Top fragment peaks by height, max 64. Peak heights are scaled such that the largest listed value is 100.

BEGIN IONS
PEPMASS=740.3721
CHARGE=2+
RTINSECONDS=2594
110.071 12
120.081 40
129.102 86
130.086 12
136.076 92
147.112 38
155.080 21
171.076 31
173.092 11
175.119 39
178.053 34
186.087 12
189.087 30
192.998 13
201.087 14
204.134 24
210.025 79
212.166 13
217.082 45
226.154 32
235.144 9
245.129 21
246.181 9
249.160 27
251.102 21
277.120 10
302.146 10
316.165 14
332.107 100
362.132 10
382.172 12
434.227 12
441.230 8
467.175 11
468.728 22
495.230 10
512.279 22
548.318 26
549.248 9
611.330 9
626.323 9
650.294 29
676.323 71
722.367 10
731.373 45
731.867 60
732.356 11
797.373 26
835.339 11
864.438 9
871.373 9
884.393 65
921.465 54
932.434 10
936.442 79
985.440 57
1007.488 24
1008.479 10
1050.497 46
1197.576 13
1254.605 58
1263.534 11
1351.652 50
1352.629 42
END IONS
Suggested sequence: KPGFEGGQMPLYR (0.99)
Modified residues: none | Elemental formula: C67H102N18O18S | Monoisotopic mass: 1478.7340 Da | Explained intensity: 35% | Cleavages seen: 8 of 12 | Precursor neutral mass: 1478.730 Da
Marked peaks:
m/z 120.081: imm(F)
m/z 136.076: imm(Y)
m/z 175.119: y(1)
m/z 226.154: b(2)
m/z 548.318: y(4)
m/z 676.323: y(12)++
m/z 731.373: p-H2O++
m/z 731.867: p-NH3++
m/z 864.438: y(7)
m/z 921.465: y(8)
m/z 932.434: b(9)
m/z 1050.497: y(9)
m/z 1197.576: y(10)
m/z 1254.605: y(11)
m/z 1351.652: y(12)

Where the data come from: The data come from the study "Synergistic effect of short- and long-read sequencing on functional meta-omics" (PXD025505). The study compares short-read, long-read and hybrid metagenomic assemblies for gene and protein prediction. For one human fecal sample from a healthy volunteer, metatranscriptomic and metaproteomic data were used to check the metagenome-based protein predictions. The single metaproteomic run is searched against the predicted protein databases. Experimental condition: organism: human gut metagenome; material: feces; clinical group: healthy; extract: protein fraction from sequential DNA/RNA/protein extraction, in-gel tryptic digest. The peptides come from proteins digested with trypsin. Instrument: Q Exactive HF.